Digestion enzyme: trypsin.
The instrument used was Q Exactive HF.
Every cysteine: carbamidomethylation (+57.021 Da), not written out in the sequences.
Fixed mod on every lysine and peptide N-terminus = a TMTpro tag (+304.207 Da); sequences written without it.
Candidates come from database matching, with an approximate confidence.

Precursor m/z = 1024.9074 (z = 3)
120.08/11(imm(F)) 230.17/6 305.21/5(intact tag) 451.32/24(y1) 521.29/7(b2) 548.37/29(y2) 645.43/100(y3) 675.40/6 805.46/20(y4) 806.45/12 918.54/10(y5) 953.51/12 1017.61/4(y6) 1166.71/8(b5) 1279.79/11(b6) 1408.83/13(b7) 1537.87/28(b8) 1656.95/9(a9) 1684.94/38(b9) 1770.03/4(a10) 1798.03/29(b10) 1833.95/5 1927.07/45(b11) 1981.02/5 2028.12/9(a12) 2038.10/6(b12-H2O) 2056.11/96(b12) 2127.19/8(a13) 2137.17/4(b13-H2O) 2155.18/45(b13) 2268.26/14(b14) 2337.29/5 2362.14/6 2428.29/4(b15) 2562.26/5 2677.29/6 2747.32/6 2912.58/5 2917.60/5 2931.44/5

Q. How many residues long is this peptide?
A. 18 residues long.

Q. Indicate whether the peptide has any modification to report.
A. Nope.

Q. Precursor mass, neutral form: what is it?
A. 3071.700 Da, from (m/z − 1.00728) × 3.

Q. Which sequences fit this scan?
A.
* TDVNKIEEFLEEVLCPPK - 99%